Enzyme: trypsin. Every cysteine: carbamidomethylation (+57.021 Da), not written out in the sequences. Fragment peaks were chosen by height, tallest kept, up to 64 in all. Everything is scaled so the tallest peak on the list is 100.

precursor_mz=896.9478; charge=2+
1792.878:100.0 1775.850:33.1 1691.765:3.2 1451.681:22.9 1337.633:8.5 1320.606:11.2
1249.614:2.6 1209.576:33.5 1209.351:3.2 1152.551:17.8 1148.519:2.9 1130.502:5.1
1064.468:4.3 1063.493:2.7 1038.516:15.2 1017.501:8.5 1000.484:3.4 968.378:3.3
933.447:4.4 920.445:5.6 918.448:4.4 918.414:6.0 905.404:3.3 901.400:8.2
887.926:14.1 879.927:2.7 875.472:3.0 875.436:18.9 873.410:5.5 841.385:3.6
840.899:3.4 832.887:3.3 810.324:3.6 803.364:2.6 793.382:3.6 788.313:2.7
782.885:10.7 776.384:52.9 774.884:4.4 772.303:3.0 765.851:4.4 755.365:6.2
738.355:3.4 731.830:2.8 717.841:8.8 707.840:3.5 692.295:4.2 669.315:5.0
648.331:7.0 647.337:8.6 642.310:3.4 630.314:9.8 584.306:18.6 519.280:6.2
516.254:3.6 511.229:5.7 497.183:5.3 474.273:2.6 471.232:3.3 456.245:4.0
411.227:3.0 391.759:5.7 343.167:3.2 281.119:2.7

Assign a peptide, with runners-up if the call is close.
IDINQGNYVEQSAVDK
Confidence: 0.99
Alternative assignments: none found

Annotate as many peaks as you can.
m/z 456.25: b4
m/z 519.28: y5
m/z 584.31: b5
m/z 630.31: y6-NH3
m/z 647.34: y6
m/z 669.32: y12²⁺
m/z 717.84: y13-NH3²⁺
m/z 738.36: b7-NH3
m/z 755.37: b7
m/z 776.38: y7
m/z 782.89: y14²⁺
m/z 875.44: y8
m/z 887.93: prec-H2O²⁺
m/z 901.40: b8-NH3
m/z 918.45: b8
m/z 1000.48: b9-NH3
m/z 1017.50: b9
m/z 1038.52: y9
m/z 1152.55: y10
m/z 1209.58: y11
m/z 1320.61: y12-NH3
m/z 1337.63: y12
m/z 1451.68: y13
m/z 1792.88: prec

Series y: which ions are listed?
y5, y6, y7, y8, y9, y10, y11, y12, y13 and y14.

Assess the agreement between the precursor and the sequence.
Referenced to the computed m/z of 896.9392, the error is +9.6 ppm.

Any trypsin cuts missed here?
No site was missed.

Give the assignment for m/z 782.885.
m/z 782.885 is due to y14²⁺, that is, the last 14 residues (INQGNYVEQSAVDK), charge 2+.